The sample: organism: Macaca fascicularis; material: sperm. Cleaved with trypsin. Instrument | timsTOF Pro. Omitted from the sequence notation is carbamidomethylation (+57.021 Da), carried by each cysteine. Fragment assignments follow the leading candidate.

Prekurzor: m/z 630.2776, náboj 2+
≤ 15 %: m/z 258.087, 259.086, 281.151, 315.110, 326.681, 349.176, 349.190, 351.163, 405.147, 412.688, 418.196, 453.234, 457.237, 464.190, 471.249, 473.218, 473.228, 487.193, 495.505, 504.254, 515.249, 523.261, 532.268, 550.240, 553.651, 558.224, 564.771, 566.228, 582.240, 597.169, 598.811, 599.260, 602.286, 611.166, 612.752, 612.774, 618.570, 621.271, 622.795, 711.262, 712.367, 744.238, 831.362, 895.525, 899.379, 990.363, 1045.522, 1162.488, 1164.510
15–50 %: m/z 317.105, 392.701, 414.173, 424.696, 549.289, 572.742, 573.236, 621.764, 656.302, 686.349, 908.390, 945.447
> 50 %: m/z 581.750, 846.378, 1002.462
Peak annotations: y3 (349.176), y5 (549.289), y6 (686.349), y7 (846.378), y8 (945.447), y8^2 (473.228), y9 (1002.462), y10 (1162.488), y10^2 (581.750), b2 (258.087), b3 (315.110), b4 (414.173), b6 (711.262), y5-NH3 (532.268), y10-H2O^2 (572.742), y10-NH3^2 (573.236), p-H2O^2 (621.271), p-NH3^2 (621.764)
Peptide candidates:
1. PCGVCHSLSSR (0.99)
Formula: C49H82N18O17S2
Calculated monoisotopic mass: 1258.5547 Da
Intensity explained: 51%